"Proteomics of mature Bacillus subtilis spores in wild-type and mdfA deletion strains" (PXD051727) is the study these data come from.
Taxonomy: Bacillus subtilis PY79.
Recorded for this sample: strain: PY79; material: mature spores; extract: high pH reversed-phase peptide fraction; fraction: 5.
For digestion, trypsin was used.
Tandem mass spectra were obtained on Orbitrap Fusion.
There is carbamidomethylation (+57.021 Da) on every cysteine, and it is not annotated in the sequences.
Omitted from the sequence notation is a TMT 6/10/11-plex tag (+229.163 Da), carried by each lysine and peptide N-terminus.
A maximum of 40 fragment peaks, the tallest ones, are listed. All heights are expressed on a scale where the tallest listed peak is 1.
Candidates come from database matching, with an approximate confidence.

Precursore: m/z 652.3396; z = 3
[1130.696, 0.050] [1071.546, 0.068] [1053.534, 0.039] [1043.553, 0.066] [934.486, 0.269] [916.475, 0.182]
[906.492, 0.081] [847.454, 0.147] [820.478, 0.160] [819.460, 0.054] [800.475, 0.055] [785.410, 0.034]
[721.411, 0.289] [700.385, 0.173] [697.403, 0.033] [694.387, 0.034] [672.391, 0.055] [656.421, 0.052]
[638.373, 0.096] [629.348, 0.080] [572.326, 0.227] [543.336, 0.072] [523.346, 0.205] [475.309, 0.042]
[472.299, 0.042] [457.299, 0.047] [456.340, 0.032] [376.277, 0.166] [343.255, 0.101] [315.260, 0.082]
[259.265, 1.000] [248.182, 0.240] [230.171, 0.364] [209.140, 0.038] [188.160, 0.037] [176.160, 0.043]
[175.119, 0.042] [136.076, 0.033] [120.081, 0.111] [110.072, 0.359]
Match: INDGAFSHVM[Oxidation]DFK - confident
Mods: oxidation on M10 | Chemical formula: C82[13C]8H137N19[15N]2O25S | Theoretical neutral mass: 1954.0024 Da | Error: -2.8 ppm | Matched intensity: 65% | Bonds covered: 12 of 12 | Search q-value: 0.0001 | Source protein: Ribonuclease 3 (rnc, P51833) | Species: Bacillus subtilis | Precursor neutral mass: 1953.997 Da | Order taken from the database: none
Assignments:
mz,ion
110.072,H immonium
120.081,F immonium
230.171,tag ion
315.260,a1
343.255,b1
376.277,y1
457.299,b2
523.346,y2
572.326,b3
629.348,b4
638.373,y3
672.391,a5
700.385,b5
721.411,y4-CH4SO
785.410,y4
819.460,a6
820.478,y5-CH4SO
847.454,b6
906.492,a7
916.475,b7-H2O
934.486,b7
1043.553,a8
1053.534,b8-H2O
1071.546,b8